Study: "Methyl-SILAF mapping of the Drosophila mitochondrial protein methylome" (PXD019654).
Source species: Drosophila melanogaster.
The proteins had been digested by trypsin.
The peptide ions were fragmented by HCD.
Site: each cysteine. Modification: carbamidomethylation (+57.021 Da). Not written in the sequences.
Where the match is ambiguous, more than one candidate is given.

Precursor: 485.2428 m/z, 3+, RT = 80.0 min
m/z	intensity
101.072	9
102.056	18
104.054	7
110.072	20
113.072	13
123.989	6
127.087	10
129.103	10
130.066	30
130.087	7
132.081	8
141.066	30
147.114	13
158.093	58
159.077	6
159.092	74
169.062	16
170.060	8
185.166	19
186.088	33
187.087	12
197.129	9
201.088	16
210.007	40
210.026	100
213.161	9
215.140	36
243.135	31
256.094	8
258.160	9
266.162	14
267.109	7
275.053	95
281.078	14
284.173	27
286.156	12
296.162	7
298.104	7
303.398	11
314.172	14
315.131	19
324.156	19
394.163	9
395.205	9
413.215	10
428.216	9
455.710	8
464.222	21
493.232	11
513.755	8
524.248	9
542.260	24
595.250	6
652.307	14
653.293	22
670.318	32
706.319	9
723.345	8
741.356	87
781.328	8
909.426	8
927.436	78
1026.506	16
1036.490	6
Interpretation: NAELVWAQEEHK
Confidence in the match: 99%
Modified residues: none | Molecular formula: C64H96N18O21 | Precursor mass error: +4.7 ppm | Intensity explained: 64% | Backbone bonds with an ion: 10 of 11 | Species: Drosophila melanogaster | Measured neutral mass: 1452.707 Da
Ions assigned:
- 101.072: immonium Q
- 102.056: immonium E
- 110.072: immonium H
- 129.103: y1-H2O
- 130.087: y1-NH3
- 147.114: y1
- 158.093: a2
- 159.092: immonium W
- 169.062: b2-NH3
- 185.166: int. LV-CO
- 186.088: b2
- 201.088: int. AE
- 213.161: int. LV
- 215.140: int. EL-CO
- 243.135: int. EL
- 258.160: int. VW-CO
- 266.162: y2-H2O
- 267.109: int. EH
- 284.173: y2
- 286.156: int. VW
- 296.162: int. AEL-H2O
- 298.104: b3-NH3
- 314.172: int. AEL
- 315.131: b3
- 395.205: y3-H2O
- 413.215: y3
- 428.216: b4
- 455.710: y7-NH3++
- 464.222: y7++
- 513.755: y8++
- 524.248: y4-H2O
- 542.260: y4
- 652.307: y5-H2O
- 653.293: y5-NH3
- 670.318: y5
- 723.345: y6-H2O
- 741.356: y6
- 909.426: y7-H2O
- 927.436: y7
- 1026.506: y8